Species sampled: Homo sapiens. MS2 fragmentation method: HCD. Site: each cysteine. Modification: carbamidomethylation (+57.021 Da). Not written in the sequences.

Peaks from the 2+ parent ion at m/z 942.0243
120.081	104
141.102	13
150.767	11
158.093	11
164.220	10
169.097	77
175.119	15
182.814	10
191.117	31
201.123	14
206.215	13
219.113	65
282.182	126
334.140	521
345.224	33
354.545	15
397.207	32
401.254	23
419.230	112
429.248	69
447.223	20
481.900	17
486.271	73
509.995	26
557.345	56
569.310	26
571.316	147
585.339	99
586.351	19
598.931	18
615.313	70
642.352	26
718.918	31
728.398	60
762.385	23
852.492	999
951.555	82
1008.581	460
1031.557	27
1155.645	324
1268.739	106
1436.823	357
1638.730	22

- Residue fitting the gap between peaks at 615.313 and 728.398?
  The distance between the peaks is 113.085, which fits the residue mass of leucine or isoleucine (L/I), 113.084.

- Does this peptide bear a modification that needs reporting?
  None.

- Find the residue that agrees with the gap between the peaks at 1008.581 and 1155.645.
  Measured gap 147.064 versus residue mass 147.068: a match to phenylalanine (F).

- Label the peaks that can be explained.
  175.119 y1 +R | 345.224 y3 +GI | 571.316 y5 +PE | 642.352 y6 +A | 852.492 y8 +PL | 951.555 y9 +V | 1008.581 y10 +G | 1155.645 y11 +F | 1268.739 y12 +L | 1436.823 y14 +PA | 718.918 y14++ | 219.113 b2 +FA | 334.140 b3 +D | 447.223 b4 +L | 615.313 b6 +PA | 728.398 b7 +L | 1031.557 b10 +FGV | 158.093 y1-NH3 | 191.117 a2 | 419.230 a4 | 141.102 int PA-CO | 169.097 int PA | 282.182 int LPA | 397.207 int ADLP | 429.248 int PALF | 486.271 int PALFG | 585.339 int PALFGV | 120.081 Imm-F

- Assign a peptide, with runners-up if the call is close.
  FADLPALFGVPLAPEGIR
Conf.: 99%

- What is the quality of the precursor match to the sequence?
  Computed m/z 942.0249, giving -0.6 ppm error.

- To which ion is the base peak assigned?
  Identity of m/z 852.492: y8 - the last 8 residues (PLAPEGIR), charge 1+.

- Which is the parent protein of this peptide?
  E3 ubiquitin-protein ligase ZNRF4 (ZNRF4, Q8WWF5), residues 113 to 130.

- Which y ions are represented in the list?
  y1, y3, y5, y6, y8, y9, y10, y11, y12 and y14.